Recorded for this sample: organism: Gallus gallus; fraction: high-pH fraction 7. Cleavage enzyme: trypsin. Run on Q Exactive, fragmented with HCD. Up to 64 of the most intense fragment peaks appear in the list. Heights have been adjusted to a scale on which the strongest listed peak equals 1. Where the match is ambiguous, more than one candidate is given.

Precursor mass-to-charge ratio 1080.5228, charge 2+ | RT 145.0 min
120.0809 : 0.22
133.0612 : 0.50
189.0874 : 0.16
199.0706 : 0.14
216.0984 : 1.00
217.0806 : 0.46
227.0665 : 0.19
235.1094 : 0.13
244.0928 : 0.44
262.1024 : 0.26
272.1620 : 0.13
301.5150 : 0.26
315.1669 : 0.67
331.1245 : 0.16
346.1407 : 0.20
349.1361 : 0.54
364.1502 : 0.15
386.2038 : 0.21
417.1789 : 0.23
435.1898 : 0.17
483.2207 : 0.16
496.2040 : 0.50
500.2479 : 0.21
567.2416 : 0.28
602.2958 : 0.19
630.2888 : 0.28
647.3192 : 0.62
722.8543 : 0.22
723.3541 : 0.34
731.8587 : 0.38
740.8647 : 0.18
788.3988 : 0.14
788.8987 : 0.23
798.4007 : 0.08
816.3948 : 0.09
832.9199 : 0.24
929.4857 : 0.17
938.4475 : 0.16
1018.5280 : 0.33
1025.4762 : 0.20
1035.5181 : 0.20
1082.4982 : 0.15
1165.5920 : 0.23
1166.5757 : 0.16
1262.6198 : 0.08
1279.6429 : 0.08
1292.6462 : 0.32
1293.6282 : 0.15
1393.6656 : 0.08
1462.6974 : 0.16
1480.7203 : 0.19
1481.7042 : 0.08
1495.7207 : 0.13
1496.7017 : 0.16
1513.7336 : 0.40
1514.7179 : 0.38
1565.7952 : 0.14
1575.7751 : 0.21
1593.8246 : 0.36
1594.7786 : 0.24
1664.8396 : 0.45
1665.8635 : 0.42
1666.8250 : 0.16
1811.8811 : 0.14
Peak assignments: 133.0612: y(1) +N; 262.1024: y(2) +E; 349.1361: y(3) +S; 496.2040: y(4) +F; 567.2416: y(5) +A; 1513.7336: y(15); 216.0984: b(2) +TN; 315.1669: b(3) +V; 386.2038: b(4) +A; 500.2479: b(5) +N; 647.3192: b(6) +F; 938.4475: b(9) +PGH; 1025.4762: b(10) +S; 1082.4982: b(11) +G; 1292.6462: b(13) +PI; 1480.7203: b(15) +TS; 740.8647: b(15)(2+); 1664.8396: b(17) +IA; 832.9199: b(17)(2+); 244.0928: y(2)-H2O; 331.1245: y(3)-H2O; 1495.7207: y(15)-H2O; 1496.7017: y(15)-NH3; 199.0706: b(2)-NH3; 483.2207: b(5)-NH3; 630.2888: b(6)-NH3; 1462.6974: b(15)-H2O; 731.8587: b(15)-H2O(2+); 1575.7751: b(16)-H2O; 788.3988: b(16)-H2O(2+); 788.8987: b(16)-NH3(2+); 189.0874: internal TS; 217.0806: internal SE; 235.1094: internal FS; 272.1620: internal SIA; 346.1407: internal FSE-H2O; 364.1502: internal FSE; 435.1898: internal AFSE; 120.0809: imm F
Best hit: TNVANFPGHSGPITSIAFSEN (confidence 99%)
Monoisotopic mass: 2159.0283 Da
Cleavages seen: 15 of 20
Peptide ends: one end was not made by the enzyme
Order not shown by the fragments: T1-N2, P7-H9, P12-I13, T14-S15